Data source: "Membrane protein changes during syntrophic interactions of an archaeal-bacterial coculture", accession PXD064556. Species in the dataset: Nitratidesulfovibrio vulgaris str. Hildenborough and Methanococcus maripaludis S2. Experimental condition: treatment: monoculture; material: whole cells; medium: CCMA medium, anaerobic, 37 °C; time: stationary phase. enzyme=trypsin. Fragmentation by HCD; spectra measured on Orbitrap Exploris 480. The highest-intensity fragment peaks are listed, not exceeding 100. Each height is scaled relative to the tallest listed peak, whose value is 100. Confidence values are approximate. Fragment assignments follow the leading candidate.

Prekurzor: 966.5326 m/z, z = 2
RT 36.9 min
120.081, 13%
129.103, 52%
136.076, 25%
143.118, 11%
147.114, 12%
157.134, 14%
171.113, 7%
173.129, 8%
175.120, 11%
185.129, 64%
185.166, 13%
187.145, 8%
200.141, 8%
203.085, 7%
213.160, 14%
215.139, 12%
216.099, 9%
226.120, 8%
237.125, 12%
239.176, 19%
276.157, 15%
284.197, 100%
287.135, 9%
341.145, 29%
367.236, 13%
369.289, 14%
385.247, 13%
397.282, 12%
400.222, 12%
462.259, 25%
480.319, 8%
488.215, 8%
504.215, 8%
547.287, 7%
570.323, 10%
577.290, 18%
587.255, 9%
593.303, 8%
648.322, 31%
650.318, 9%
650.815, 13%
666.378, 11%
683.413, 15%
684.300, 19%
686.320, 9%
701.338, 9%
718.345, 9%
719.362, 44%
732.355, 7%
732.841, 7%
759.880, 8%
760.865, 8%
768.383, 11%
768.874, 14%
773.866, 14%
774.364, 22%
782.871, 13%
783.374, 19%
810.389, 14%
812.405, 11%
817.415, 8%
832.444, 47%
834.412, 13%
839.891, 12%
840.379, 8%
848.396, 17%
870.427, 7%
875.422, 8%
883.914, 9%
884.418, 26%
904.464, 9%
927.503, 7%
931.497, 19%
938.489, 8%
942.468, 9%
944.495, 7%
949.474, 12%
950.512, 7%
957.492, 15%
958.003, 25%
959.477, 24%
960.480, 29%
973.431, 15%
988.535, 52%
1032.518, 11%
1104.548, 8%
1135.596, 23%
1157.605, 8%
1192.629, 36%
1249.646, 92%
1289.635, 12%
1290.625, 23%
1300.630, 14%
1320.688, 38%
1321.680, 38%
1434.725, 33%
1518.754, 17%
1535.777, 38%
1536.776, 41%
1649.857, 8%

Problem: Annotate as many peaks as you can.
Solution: {"147.114": "y(1) +K", "276.157": "y(2) +E", "462.259": "y(4) +SV", "577.290": "y(5) +D", "648.322": "y(6) +A", "719.362": "y(7) +A", "832.444": "y(8) +L", "988.535": "y(10) +GV", "1135.596": "y(11) +F", "1192.629": "y(12) +G", "1249.646": "y(13) +G", "1320.688": "y(14) +A", "1434.725": "y(15) +N", "1535.777": "y(16) +T", "768.383": "y(16) 2+", "185.129": "b(2) +LA", "284.197": "b(3) +V", "397.282": "b(4) +I", "683.413": "b(7) +TNA", "129.103": "y(1)-H2O", "1518.754": "y(16)-NH3", "759.880": "y(16)-NH3 2+", "480.319": "b(5)-H2O", "666.378": "b(7)-NH3", "927.503": "b(10)-NH3", "157.134": "a(2)", "369.289": "a(4)", "958.003": "parent-NH3 2+", "143.118": "internal AV-CO", "171.113": "internal AV", "185.166": "internal VI-CO", "187.145": "internal IT-CO", "213.160": "internal VI", "215.139": "internal IT", "216.099": "internal TN", "287.135": "internal TNA", "385.247": "internal AVIT", "400.222": "internal ITNA", "120.081": "Imm-F", "1536.776": "y(16) isotope"}

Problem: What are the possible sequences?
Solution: LAVITNAGGFGVLAADSVEK
Confidence: 99%
Close rivals: n/a